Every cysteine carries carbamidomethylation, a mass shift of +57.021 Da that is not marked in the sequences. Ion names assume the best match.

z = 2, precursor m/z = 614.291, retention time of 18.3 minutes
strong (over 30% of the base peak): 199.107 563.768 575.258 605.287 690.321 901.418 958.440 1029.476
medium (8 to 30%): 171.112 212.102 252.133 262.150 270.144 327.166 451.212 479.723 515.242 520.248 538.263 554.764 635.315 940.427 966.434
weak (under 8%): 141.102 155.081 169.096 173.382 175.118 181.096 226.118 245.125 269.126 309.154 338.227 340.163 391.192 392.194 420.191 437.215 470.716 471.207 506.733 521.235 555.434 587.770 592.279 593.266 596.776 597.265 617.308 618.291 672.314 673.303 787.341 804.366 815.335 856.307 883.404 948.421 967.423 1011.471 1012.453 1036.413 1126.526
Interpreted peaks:
mz,ion
175.118,y1
262.150,y2
391.192,y3
593.266,y4
690.321,y5
804.366,y6
901.418,y7
451.212,y7^2+
958.440,y8
479.723,y8^2+
1029.476,y9
515.242,y9^2+
1126.526,y10
563.768,y10^2+
199.107,b2
270.144,b3
327.166,b4
538.263,b6
635.315,b7
966.434,b9
245.125,y2-17
575.258,y4-18
672.314,y5-18
787.341,y6-17
883.404,y7-18
940.427,y8-18
470.716,y8-18^2+
471.207,y8-17^2+
1011.471,y9-18
1012.453,y9-17
506.733,y9-17^2+
554.764,y10-18^2+
181.096,b2-18
252.133,b3-18
309.154,b4-18
520.248,b6-18
521.235,b6-17
617.308,b7-18
618.291,b7-17
948.421,b9-18
171.112,a2
605.287,prec-18^2+
141.102,int. PA-28
155.081,int. GP
169.096,int. PA
212.102,int. PN
226.118,int. PAG
269.126,int. GPN
340.163,int. AGPN
437.215,int. PAGPN
Top hit: TPAGPNPW(+15.99)ESR (fairly confident)
Calculated monoisotopic mass: 1226.5680 Da; Backbone bonds with an ion: 10 of 10; Source protein: Cytochrome c oxidase subunit 1 (ctaD2, A0A0D8FS82); Precursor neutral mass: 1226.567 Da; Order taken from the database: none

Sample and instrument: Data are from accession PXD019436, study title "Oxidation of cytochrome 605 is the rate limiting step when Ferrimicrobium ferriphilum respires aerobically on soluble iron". Taxon: Ferrimicrobium acidiphilum DSM 19497. The sample: strain: DSM 19497; material: cells. Digestion protease: trypsin. Data were collected with HCD fragmentation on Orbitrap Fusion.